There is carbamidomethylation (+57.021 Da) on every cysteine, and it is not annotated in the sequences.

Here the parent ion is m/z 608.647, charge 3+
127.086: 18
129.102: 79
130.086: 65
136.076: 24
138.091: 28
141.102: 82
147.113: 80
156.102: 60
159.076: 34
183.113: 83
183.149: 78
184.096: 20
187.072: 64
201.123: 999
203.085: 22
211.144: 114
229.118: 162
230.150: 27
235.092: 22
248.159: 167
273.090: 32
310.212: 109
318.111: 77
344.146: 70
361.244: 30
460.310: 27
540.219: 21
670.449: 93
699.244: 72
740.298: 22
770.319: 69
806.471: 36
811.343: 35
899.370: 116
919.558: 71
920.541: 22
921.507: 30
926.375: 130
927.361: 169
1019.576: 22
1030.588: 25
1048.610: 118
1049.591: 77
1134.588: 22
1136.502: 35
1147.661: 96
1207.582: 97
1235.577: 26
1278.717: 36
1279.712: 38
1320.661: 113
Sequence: DLDAMMVEINPLVITK with a sodium ion in place of a proton (+21.982 Da); the site is not settled
Reliability: 90%
Ions assigned: 201.123 [a2] | 927.361 [b8] | 248.159 [y2] | 229.118 [b2] | 1048.610 [y9] | 211.144 [int PL] | 310.212 [int PLV] | 1147.661 [y10] | 670.449 [y6] | 147.113 [y1] | 129.102 [y1-H2O] | 183.149 [int PL-CO] | 318.111 [int DAM] | 344.146 [b3] | 130.086 [y1-NH3] | 187.072 [int DA] | 1279.712 [y11+i] | 1278.717 [y11] | 159.076 [int DA-CO] | 361.244 [y3] | 230.150 [y2-H2O] | 460.310 [y4] | 1030.588 [y9-H2O] | 203.085 [int AM]

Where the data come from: Sample organism: Hyphomicrobium sp. MC8b. Conditions of this sample: strain: MC8b; material: cells; medium: mineral minimal medium; time: exponential phase; genome: PRJEB40967. The protein sample was treated with trypsin for digestion. Note that the instrument was Q Exactive HF.